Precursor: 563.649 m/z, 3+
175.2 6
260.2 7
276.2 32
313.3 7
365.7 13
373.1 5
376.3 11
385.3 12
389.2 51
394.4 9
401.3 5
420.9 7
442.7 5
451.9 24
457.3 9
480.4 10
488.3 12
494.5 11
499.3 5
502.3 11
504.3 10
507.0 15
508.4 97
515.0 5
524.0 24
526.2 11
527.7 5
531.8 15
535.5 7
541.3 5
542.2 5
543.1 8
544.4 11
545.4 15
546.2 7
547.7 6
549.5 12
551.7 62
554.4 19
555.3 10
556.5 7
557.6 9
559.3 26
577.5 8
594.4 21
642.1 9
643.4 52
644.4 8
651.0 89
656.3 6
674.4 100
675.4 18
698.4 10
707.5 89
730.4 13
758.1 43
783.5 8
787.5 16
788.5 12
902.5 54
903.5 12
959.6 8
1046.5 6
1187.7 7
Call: (tmt)-NISVSGDIDGLITR (firm, 99%)
Modified residues: a TMT 6/10/11-plex tag on the N-terminus; Chemical formula: C69[13C]4H126N19[15N]O25; Calculated mass: 1687.9308 Da; Explained intensity: 72%; Cleavages seen: 11 of 13; From protein: Protein transport protein Sec31A (Sec31a, Q9Z2Q1); Protein positions: 562-575; Taxon: Rattus norvegicus; Specificity: one end was not made by the enzyme
Peak labels: 175.2 = y1 | 276.2 = y2 | 389.2 = y3 | 502.3 = y4 | 559.3 = y5 | 674.4 = y6 | 394.4 = y7^2 | 959.6 = y9 | 480.4 = y9^2 | 1046.5 = y10 | 524.0 = y10^2 | 457.3 = b2 | 544.4 = b3 | 643.4 = b4 | 730.4 = b5 | 365.7 = b5^2 | 508.4 = b8^2 | 1187.7 = b10 | 594.4 = b10^2 | 651.0 = b11^2 | 707.5 = b12^2 | 758.1 = b13^2 | 541.3 = y5-H2O | 656.3 = y6-H2O | 515.0 = y10-H2O^2 | 499.3 = b8-H2O^2 | 698.4 = b12-H2O^2 | 451.9 = y8^2 or b7^2 | 787.5 = y7 or b6 | 902.5 = y8 or b7 | 557.6 = prec-H2O^3 | 644.4 = b4 isotope | 675.4 = y6 isotope

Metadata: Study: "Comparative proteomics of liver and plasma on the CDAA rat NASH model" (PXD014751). Sample source (organism): Rattus norvegicus. Sample conditions: strain: Han Wistar (RjHan:WI); time: 12 weeks on diet; diet: CDAA and CSAA animals mixed in one TMT plex. The proteins had been digested by trypsin. Acquisition details: instrument Orbitrap Fusion Lumos, fragmentation CID. Fragments were measured at unit resolution, so match them within 0.5 m/z.